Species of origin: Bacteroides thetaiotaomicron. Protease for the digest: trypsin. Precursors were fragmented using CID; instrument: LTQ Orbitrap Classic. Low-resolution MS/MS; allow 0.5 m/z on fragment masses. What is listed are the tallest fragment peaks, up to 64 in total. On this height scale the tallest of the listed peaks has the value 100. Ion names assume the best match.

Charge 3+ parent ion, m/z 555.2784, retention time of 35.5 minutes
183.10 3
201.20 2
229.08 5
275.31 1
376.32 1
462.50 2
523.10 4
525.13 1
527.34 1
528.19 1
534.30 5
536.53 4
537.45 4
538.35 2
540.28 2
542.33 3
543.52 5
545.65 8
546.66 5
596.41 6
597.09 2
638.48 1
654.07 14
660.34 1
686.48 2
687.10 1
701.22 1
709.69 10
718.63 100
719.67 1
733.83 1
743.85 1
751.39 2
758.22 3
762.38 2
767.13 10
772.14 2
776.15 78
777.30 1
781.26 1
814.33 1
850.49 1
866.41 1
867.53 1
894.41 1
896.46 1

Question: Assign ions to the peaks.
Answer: b2+ at 229.08, y4-NH3+ at 534.30, y10++ at 596.41, y11++ at 654.07, b12-H2O++ at 686.48, y12-H2O++ at 709.69, y12++ at 718.63, y6+ at 751.39, y13-H2O++ at 767.13, y13++ at 776.15

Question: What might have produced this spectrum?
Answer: IDEDNNLVISM(ox)EKK
P(correct): 99%

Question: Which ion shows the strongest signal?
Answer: At m/z 718.63 the ion is y12++, which denotes the last 12 residues (EDNNLVISMEKK), charge 2+.

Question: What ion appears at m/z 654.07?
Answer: m/z 654.07 is labelled y11++, which refers to the last 11 residues (DNNLVISMEKK), charge 2+.

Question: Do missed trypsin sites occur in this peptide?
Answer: It contains 1, located after K13.